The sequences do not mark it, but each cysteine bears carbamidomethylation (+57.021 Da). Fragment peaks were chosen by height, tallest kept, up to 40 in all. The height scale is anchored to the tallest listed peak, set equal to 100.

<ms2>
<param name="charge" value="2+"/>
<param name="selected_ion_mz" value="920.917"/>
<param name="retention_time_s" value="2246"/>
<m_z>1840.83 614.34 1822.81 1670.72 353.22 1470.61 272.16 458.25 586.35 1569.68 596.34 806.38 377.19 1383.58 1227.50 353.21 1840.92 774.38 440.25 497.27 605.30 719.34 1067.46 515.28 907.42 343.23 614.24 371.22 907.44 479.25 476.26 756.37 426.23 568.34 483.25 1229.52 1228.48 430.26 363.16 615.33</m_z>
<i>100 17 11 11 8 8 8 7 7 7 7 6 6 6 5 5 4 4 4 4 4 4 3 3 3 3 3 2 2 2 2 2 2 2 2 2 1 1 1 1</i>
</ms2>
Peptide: GITVSGVCCTSNEVAMR (confidence 99%)
Mods: only the fixed ones; Elemental formula: C72H125N23O27S3; Monoisotopic mass: 1839.8277 Da; Matched intensity: 87%; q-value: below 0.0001; Measured neutral mass: 1839.819 Da
Peak labels: p (1840.83) | b7 (614.34) | y15 (1670.72) | b4-H2O (353.22) | y13 (1470.61) | b3 (272.16) | b5 (458.25) | a7 (586.35) | y14 (1569.68) | b7-H2O (596.34) | y7 (806.38) | y3 (377.19) | y12 (1383.58) | y10 (1227.50) | b8 (774.38) | b5-H2O (440.25) | b6-H2O (497.27) | y5 (605.30) | y6 (719.34) | y9 (1067.46) | b6 (515.28) | a4 (343.23) | y10²⁺ (614.24) | b4 (371.22) | y8 (907.44) | y4 (476.26) | b8-H2O (756.37)

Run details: Digestion: trypsin.